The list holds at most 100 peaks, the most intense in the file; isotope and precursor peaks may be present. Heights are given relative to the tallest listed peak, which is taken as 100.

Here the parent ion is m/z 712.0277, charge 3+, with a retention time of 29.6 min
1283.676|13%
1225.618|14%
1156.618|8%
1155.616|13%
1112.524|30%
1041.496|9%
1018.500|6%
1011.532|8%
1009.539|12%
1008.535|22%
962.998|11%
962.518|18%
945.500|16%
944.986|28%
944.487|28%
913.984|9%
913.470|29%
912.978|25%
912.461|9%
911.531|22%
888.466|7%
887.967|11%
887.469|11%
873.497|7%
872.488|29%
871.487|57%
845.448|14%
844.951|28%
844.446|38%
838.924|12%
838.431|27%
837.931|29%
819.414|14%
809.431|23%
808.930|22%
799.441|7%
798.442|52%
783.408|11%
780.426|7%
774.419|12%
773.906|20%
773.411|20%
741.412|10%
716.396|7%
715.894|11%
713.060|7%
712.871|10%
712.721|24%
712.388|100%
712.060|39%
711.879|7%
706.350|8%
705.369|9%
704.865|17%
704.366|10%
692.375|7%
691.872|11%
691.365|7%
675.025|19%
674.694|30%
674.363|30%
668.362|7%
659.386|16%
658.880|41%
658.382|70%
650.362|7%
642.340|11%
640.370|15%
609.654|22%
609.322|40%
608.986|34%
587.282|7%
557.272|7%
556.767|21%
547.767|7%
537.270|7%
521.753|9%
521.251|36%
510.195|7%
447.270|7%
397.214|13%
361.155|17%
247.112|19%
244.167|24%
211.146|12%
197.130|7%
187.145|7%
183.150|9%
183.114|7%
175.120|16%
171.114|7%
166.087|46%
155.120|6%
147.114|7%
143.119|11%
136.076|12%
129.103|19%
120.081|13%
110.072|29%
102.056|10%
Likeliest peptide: VM[+15.9949]NVEYVQFHPTTLFHR
Match confidence: 0.99
PTMs: oxidation on M2
Chemical formula: C98H144N26O26S
Monoisotopic mass: 2133.0466 Da
Precursor error: +6.9 ppm
Intensity explained: 28%
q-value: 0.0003
Source protein: L-aspartate oxidase (nadB, A0A4P6HL14)
Precursor neutral mass: 2133.061 Da
Peak assignments: y1 at 175.12, y7 at 871.49, y8 at 1008.54, y9 at 1155.62, y10 at 1283.68, y10²⁺ at 642.34, y11²⁺ at 691.87, y12²⁺ at 773.41, y13²⁺ at 837.93, y14²⁺ at 887.47, y15²⁺ at 944.49, b2 at 247.11, b3 at 361.16, b2-CH4SO at 183.11, parent-NH3³⁺ at 706.35, imm(E) at 102.06, imm(H) at 110.07, imm(F) at 120.08, imm(Y) at 136.08, y11²⁺ 13C at 692.38, y12²⁺ 13C at 773.91, y13²⁺ 13C at 838.43, y7 13C at 872.49, y7 13C2 at 873.50, y14²⁺ 13C at 887.97, y14²⁺ 13C2 at 888.47, y15²⁺ 13C at 944.99, y8 13C at 1009.54, y9 13C at 1156.62
Likely interfering peptide: GAAGDKSPVEEALIGTPIADPK (3+, m/z 712.72): y1 at 147.11, y2 at 244.17, b7 at 587.28, y6 at 640.37, b9 at 783.41, y8 at 798.44, y9 at 911.53, b11 at 1041.50, b13 at 1225.62

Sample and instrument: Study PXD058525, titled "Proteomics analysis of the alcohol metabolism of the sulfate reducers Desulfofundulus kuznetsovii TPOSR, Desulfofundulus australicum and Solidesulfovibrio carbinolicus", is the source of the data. Recorded for this sample: material: cells; genotype: wild type; treatment: electron donor: methanol; dose: 20 mM; medium: sulfate basal medium with cobalt and vitamin B12; time: mid-exponential phase. The protease here was trypsin. MS2 spectra: HCD, acquired on Orbitrap Exploris 480.